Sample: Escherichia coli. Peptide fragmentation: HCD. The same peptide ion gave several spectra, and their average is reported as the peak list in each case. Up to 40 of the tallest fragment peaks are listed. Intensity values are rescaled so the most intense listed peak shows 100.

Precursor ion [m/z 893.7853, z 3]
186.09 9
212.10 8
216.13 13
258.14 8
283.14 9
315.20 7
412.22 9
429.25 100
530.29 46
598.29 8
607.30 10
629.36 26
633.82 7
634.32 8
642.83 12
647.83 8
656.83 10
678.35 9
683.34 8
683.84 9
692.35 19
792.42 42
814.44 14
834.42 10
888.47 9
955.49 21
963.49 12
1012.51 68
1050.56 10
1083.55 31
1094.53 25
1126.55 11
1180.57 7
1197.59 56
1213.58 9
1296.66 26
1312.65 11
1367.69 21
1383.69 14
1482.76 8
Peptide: SKVKDQNYYSVAVNAGYYVTPNAK - 99%
Residues whose order the peaks leave open: S1-K2, K4-Y8, P21-K24
Assigned peaks: y4 (429.25), y5 (530.29), y6 (629.36), y7 (792.42), y8 (955.49), y9 (1012.51), y10 (1083.55), y11 (1197.59), y12 (1296.66), y13 (1367.69), b2 (216.13), b3 (315.20), b8 (963.49), b9 (1126.55), b10 (1213.58), b10++ (607.30), b11 (1312.65), b11++ (656.83), b12 (1383.69), b12++ (692.35), b13 (1482.76), b15++ (834.42), y4-NH3 (412.22), y11-NH3 (1180.57), b10-H2O++ (598.29), b11-H2O++ (647.83), b12-H2O++ (683.34), b12-NH3++ (683.84), int NA (186.09), int PN (212.10), int SVA (258.14), int PNA (283.14)